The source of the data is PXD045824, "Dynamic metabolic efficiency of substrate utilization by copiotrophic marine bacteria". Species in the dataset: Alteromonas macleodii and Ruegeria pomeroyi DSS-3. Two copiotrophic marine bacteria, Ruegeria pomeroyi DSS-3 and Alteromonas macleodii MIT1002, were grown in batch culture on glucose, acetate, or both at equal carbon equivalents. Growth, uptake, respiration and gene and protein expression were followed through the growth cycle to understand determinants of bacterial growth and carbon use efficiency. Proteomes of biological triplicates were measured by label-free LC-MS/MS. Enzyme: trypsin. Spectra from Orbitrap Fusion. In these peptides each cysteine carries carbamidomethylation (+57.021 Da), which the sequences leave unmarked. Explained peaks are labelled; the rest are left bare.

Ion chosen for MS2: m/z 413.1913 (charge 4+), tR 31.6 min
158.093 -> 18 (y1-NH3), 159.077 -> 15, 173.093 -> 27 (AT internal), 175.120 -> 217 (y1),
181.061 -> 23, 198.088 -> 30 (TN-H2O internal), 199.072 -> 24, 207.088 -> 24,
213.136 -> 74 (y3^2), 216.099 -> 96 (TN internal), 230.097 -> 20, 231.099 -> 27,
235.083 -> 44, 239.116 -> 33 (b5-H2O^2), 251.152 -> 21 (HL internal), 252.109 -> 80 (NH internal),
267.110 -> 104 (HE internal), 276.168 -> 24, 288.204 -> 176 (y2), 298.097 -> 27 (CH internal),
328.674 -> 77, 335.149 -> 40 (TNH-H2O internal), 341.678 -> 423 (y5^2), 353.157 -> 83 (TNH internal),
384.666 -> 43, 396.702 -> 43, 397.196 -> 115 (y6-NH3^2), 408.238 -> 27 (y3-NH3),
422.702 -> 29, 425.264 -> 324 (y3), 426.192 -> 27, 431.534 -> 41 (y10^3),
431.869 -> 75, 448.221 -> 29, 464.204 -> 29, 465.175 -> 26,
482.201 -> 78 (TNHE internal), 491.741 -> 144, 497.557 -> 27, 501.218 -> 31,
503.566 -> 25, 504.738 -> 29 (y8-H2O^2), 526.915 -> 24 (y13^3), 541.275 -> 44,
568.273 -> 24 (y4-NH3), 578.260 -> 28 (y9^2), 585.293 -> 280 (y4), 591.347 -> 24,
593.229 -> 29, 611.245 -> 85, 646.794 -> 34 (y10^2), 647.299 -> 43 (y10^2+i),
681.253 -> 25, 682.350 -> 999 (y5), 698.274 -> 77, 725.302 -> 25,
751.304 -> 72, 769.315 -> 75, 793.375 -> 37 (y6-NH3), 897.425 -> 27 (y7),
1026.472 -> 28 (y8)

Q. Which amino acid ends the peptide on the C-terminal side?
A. R, arginine.

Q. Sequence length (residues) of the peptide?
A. Number of residues: 14.

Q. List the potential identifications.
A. AATNHEESQPCHLR
Match confidence: 99%

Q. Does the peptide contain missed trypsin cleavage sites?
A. No.

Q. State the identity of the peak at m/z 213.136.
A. m/z 213.136 is due to y3^2, that is, the last 3 residues (HLR), charge 2+.

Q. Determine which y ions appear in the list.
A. y1, y2, y3, y4, y5, y7, y8, y9, y10 and y13.